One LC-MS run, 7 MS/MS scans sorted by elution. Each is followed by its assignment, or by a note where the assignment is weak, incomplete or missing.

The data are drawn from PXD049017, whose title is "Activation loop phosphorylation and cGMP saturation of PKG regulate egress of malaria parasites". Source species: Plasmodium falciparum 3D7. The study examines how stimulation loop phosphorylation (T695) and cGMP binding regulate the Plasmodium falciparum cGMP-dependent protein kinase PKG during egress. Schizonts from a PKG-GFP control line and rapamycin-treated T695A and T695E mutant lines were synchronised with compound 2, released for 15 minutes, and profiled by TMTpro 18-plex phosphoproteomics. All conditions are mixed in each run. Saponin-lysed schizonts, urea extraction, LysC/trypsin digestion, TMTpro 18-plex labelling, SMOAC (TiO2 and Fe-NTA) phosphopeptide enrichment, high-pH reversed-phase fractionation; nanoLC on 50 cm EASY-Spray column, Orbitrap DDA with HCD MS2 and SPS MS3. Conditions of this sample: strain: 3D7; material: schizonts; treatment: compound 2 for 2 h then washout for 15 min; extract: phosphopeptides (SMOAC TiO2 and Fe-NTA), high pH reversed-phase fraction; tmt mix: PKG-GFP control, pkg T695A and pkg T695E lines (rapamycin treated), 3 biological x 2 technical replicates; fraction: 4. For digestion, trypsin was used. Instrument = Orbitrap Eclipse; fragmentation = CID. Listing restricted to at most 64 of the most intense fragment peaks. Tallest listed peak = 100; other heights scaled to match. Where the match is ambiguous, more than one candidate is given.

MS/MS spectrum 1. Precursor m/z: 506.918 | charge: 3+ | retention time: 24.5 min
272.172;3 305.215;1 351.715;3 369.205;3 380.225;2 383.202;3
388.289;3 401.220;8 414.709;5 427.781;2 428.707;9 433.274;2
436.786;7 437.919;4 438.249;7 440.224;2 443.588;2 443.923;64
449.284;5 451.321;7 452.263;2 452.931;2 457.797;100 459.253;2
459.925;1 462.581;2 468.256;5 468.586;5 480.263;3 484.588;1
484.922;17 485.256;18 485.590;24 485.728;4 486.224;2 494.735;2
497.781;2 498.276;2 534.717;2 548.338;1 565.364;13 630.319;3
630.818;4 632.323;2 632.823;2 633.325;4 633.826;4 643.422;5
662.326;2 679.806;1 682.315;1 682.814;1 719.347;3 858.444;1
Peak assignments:
| m/z | ion |
|---|---|
| 451.321 | y1 +K(+304.21) |
| 565.364 | y2 +N |
| 351.715 | y3(2+) +H |
| 380.225 | y4(2+) +G |
| 433.274 | b1 +(+304.21)-Q |
| 534.717 | b6(2+) |
| 548.338 | y2-NH3 |
| 662.326 | b3-H3PO4 |
| 719.347 | b4-H3PO4 |
| 428.707 | b5-H3PO4(2+) |
| 485.728 | b6-H3PO4(2+) |
| 305.215 | whole tag |
Peptide matches:
  (+304.21)-QC(+57.02)S(+79.97)GHNK(+304.21) - 90%
Bonds covered: 5 of 6

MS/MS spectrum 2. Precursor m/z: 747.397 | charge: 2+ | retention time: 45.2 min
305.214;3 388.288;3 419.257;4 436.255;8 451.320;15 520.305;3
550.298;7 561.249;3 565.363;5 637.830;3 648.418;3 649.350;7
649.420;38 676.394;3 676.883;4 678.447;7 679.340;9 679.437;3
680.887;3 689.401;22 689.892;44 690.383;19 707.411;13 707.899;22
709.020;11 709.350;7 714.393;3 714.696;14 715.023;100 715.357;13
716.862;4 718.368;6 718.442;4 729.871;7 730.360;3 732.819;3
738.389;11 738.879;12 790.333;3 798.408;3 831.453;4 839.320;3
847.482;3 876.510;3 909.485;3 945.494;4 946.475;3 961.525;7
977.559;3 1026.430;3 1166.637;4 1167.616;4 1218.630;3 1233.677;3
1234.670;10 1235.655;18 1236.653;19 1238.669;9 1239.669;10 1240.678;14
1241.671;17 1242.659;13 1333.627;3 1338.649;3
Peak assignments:
| m/z | ion |
|---|---|
| 451.320 | y1 +K(+304.21) |
| 565.363 | y2 +N |
| 678.447 | y3 +L |
| 419.257 | b1 +(+304.21)-N |
| 520.305 | b2 +T |
| 649.350 | b3 +E |
| 876.510 | y5-H3PO4 |
| 977.559 | y6-H3PO4 |
| 718.368 | b4-H3PO4 |
| 831.453 | b5-H3PO4 |
| 945.494 | b6-H3PO4 |
| 738.389 | precursor-H2O(2+) |
| 738.879 | precursor-NH3(2+) |
| 305.214 | whole tag |
Peptide matches:
  (+304.21)-NTES(+79.97)LNK(+304.21) - 90%
Bonds covered: 6 of 6

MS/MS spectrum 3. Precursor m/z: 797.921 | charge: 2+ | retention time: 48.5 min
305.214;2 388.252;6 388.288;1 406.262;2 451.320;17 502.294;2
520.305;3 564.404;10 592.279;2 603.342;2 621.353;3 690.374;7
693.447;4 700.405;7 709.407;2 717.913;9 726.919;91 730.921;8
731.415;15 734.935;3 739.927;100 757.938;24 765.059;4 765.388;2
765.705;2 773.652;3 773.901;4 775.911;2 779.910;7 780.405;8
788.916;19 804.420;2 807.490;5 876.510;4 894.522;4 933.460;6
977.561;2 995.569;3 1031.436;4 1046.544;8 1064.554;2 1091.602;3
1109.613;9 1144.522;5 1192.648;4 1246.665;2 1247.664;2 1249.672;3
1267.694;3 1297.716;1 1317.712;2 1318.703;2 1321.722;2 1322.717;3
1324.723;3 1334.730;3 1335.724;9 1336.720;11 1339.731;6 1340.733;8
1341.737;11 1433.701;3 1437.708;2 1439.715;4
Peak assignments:
| m/z | ion |
|---|---|
| 451.320 | y1 +K(+304.21) |
| 564.404 | y2 +L |
| 693.447 | y3 +E |
| 807.490 | y4 +N |
| 406.262 | b1 +(+304.21)-T |
| 520.305 | b2 +N |
| 621.353 | b3 +T |
| 1031.436 | b6 +S(+79.97)NE |
| 1144.522 | b7 +L |
| 876.510 | y5-H3PO4 |
| 977.561 | y6-H3PO4 |
| 1091.602 | y7-H3PO4 |
| 502.294 | b2-H2O |
| 603.342 | b3-H2O |
| 690.374 | b4-H3PO4 |
| 804.420 | b5-H3PO4 |
| 933.460 | b6-H3PO4 |
| 1046.544 | b7-H3PO4 |
| 788.916 | precursor-H2O(2+) |
| 305.214 | whole tag |
Peptide matches:
  (+304.21)-TNTS(+79.97)NELK(+304.21) - 70%
  (+304.21)-TNT(+79.97)SNELK(+304.21) - 20%
  (+304.21)-T(+79.97)NTSNELK(+304.21) - 10%
The peaks do not settle the modification site.

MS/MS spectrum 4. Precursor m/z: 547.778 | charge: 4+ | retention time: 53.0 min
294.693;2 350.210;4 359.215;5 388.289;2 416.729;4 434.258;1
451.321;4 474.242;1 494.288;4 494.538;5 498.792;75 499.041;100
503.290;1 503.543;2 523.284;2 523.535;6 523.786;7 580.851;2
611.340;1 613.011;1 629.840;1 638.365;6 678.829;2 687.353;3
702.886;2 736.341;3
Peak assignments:
| m/z | ion |
|---|---|
| 451.321 | y1 +K(+304.21) |
| 294.693 | y2(2+) +H |
| 359.215 | y3(2+) +E |
| 416.729 | y4(2+) +D |
| 474.242 | y5(2+) +D |
| 678.829 | b6(2+) |
| 736.341 | b7(2+) +D |
| 350.210 | y3-H2O(2+) |
| 629.840 | b6-H3PO4(2+) |
| 687.353 | b7-H3PO4(2+) |
| 523.284 | precursor-H3PO4(4+) |
Peptide matches:
  (+304.21)-LK(+304.21)GS(+79.97)S(+79.97)DDEHK(+304.21) - 90%
Bonds covered: 5 of 9

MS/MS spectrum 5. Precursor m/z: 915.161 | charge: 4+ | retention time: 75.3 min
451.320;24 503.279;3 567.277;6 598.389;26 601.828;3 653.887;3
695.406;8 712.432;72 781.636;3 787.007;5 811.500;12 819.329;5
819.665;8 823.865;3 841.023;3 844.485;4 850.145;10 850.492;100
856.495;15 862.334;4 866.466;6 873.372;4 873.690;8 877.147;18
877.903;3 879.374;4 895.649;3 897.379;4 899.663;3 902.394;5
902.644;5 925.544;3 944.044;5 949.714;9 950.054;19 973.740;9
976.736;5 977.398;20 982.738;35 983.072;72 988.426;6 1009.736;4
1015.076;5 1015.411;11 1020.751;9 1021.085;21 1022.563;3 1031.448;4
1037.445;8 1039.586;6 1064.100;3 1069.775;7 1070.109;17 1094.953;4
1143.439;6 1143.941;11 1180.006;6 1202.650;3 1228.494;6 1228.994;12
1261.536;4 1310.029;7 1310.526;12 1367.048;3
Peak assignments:
| m/z | ion |
|---|---|
| 451.320 | y1 +K(+304.21) |
| 598.389 | y2 +F |
| 712.432 | y3 +N |
| 811.500 | y4 +V |
| 925.544 | y5 +N |
| 1039.586 | y6 +N |
| 1202.650 | y7 +Y |
| 601.828 | y7(2+) |
| 567.277 | b2 +(+304.21)-M(+15.99)D |
| 823.865 | b11(2+) |
| 1143.439 | b16(2+) |
| 781.636 | b17(3+) +G |
| 1228.494 | b18(2+) +L |
| 819.329 | b18(3+) |
| 1310.029 | b19(2+) +Y |
| 873.690 | b19(3+) |
| 1367.048 | b20(2+) +N |
| 949.714 | b21(3+) +N |
| 982.738 | b22(3+) +V |
| 1020.751 | b23(3+) +N |
| 1069.775 | b24(3+) +F |
| 695.406 | y3-NH3 |
| 1022.563 | y6-NH3 |
| 503.279 | b2-CH4SO |
| 879.374 | b12-H2O(2+) |
| 819.665 | b18(3+) M+1 |
| 950.054 | b21(3+) M+1 |
| 983.072 | b22(3+) M+1 |
| 1021.085 | b23(3+) M+1 |
| 1070.109 | b24(3+) M+1 |
| 1143.941 | b16(2+) M+1 |
| 1228.994 | b18(2+) M+1 |
| 1310.526 | b19(2+) M+1 |
Peptide matches:
  (+304.21)-M(+15.99)DEHANFNHTEENS(+79.97)NDGLYNNVNFK(+304.21) - 70%
  (+304.21)-M(+15.99)DEHANFNHT(+79.97)EENSNDGLYNNVNFK(+304.21) - 20%
The peaks do not settle the modification site.

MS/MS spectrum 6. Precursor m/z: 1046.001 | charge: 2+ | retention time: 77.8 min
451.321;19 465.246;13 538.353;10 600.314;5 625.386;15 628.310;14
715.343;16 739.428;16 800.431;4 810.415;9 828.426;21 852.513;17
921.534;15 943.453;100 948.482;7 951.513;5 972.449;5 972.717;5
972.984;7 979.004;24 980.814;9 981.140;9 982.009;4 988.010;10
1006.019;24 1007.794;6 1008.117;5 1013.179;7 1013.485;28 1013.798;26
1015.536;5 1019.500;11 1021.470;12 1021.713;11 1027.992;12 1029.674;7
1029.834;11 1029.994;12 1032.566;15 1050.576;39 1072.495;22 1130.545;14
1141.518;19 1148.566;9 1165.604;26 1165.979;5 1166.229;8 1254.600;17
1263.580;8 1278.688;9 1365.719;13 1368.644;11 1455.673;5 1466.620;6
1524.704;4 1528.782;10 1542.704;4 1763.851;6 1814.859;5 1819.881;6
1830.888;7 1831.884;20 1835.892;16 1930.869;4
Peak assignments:
| m/z | ion |
|---|---|
| 451.321 | y1 +K(+304.21) |
| 538.353 | y2 +S |
| 625.386 | y3 +S |
| 739.428 | y4 +N |
| 852.513 | y5 +L |
| 1263.580 | y8 +DES(+79.97) |
| 465.246 | b1 +(+304.21)-C(+57.02) |
| 628.310 | b2 +Y |
| 715.343 | b3 +S |
| 828.426 | b4 +I |
| 943.453 | b5 +D |
| 1072.495 | b6 +E |
| 1466.620 | b9 +S(+79.97)LN |
| 921.534 | y6-H3PO4 |
| 1050.576 | y7-H3PO4 |
| 1130.545 | y7-H2O |
| 1165.604 | y8-H3PO4 |
| 1278.688 | y9-H3PO4 |
| 1365.719 | y10-H3PO4 |
| 1528.782 | y11-H3PO4 |
| 810.415 | b4-H2O |
| 1141.518 | b7-H3PO4 |
| 1254.600 | b8-H3PO4 |
| 1368.644 | b9-H3PO4 |
| 1455.673 | b10-H3PO4 |
| 1542.704 | b11-H3PO4 |
| 600.314 | a2 |
| 800.431 | a4 |
Peptide matches:
  (+304.21)-C(+57.02)YSIDES(+79.97)LNSSK(+304.21) - 99%
Bonds covered: 11 of 11

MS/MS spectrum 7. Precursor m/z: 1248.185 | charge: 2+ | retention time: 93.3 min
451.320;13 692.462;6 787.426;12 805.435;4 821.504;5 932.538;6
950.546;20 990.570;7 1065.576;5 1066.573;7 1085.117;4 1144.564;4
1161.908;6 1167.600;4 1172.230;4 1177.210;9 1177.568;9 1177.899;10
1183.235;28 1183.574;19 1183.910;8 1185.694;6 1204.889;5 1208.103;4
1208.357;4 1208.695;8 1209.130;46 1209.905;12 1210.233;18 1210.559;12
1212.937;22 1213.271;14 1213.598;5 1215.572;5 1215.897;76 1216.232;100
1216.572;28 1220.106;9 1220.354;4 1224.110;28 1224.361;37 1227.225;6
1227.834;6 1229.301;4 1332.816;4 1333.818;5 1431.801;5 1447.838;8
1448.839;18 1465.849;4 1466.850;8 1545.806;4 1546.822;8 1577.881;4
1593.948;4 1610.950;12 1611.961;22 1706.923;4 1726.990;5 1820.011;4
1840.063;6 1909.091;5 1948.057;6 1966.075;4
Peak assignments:
| m/z | ion |
|---|---|
| 451.320 | y1 +K(+304.21) |
| 692.462 | y3 +LQ |
| 821.504 | y4 +E |
| 950.546 | y5 +E |
| 1065.576 | y6 +D |
| 1610.950 | y8 +K(+304.21)I |
| 1545.806 | b8 |
| 932.538 | y5-H2O |
| 787.426 | b5-H3PO4 |
| 1332.816 | b7-H3PO4 |
| 1447.838 | b8-H3PO4 |
| 1333.818 | b7-H3PO4 M+1 |
| 1611.961 | y8 M+1 |
Peptide matches:
  (+304.21)-NAS(+79.97)LDK(+304.21)IDEELQK(+304.21) - 90%
Bonds covered: 6 of 12